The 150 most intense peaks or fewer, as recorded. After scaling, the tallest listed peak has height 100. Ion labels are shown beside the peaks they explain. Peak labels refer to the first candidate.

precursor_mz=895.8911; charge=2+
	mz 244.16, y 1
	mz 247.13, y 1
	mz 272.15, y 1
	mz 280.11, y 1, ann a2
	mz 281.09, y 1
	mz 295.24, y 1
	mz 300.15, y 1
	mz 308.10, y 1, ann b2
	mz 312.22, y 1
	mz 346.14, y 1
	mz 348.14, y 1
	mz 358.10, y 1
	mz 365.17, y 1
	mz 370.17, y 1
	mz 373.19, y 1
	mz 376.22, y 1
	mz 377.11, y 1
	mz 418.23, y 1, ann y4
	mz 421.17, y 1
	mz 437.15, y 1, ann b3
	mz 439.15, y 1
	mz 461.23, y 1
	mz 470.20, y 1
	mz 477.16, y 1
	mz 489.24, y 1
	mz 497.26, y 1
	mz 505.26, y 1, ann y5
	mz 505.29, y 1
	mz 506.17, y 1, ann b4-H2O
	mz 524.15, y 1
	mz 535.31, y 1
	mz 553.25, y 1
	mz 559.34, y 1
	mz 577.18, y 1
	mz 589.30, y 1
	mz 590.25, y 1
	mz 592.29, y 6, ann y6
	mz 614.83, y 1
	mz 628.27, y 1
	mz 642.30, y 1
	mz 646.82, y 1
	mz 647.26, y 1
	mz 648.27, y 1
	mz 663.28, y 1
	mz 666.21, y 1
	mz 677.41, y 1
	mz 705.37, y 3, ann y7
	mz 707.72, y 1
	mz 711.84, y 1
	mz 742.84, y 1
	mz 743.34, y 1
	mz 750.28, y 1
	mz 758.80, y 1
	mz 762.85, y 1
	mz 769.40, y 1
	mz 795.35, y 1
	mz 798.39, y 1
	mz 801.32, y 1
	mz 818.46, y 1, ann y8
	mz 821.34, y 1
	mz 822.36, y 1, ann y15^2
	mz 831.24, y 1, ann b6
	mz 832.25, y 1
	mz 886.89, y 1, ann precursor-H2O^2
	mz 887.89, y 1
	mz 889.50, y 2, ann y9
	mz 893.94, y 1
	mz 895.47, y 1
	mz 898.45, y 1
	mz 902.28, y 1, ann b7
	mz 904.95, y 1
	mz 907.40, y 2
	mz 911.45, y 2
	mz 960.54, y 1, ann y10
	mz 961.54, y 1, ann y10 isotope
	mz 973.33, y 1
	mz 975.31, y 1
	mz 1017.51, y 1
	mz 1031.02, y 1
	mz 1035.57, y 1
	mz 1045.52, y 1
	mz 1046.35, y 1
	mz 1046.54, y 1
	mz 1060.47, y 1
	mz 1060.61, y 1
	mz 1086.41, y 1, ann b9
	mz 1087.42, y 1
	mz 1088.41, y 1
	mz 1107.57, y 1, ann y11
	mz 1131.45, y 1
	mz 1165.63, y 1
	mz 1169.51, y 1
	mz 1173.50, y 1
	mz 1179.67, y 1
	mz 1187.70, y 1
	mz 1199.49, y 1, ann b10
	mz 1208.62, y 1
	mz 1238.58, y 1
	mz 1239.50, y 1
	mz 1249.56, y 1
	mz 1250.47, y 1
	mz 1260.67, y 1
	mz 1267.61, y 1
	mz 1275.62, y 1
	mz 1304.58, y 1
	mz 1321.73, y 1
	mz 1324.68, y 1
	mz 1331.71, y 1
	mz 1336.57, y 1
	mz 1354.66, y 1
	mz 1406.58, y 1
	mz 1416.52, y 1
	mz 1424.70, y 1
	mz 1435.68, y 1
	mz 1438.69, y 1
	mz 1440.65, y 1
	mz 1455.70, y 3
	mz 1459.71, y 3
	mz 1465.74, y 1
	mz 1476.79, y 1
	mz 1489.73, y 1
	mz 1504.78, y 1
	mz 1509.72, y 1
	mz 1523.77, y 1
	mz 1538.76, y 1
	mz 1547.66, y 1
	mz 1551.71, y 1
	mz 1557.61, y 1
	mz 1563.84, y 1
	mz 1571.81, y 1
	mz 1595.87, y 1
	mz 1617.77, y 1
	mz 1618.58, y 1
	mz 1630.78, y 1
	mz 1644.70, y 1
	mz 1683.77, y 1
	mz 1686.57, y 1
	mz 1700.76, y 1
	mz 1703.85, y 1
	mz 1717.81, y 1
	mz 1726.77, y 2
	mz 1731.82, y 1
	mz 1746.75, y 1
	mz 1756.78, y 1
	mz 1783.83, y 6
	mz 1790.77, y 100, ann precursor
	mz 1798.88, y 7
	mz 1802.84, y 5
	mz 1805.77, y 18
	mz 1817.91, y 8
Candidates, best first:
  FC[+57.0215]ESC[+57.0215]M[+15.9949]AALLSSSSPK: 90%
Modifications: carbamidomethylation on C2, carbamidomethylation on C5 and oxidation on M6 | Molecular formula: C73H119N19O27S3 | Calculated monoisotopic mass: 1789.7685 Da | Precursor error: -0.5 ppm | Intensity explained: 54% | Cleavages seen: 11 of 15 | Organism: Mus musculus | Residues whose order the peaks leave open: S4-C5, S13-K16

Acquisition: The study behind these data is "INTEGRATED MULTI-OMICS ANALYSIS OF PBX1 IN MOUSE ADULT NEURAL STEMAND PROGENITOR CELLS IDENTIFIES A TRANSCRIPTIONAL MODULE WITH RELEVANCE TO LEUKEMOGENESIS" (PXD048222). Species: Mus musculus. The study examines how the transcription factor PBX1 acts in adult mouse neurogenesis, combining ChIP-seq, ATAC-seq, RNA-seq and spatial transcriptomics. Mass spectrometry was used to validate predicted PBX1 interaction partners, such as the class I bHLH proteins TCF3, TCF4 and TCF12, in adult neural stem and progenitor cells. Enzymatic digestion was performed using trypsin. Measured on timsTOF Pro 2. Fragments with a clear isotope pattern were recalculated as singly charged ions.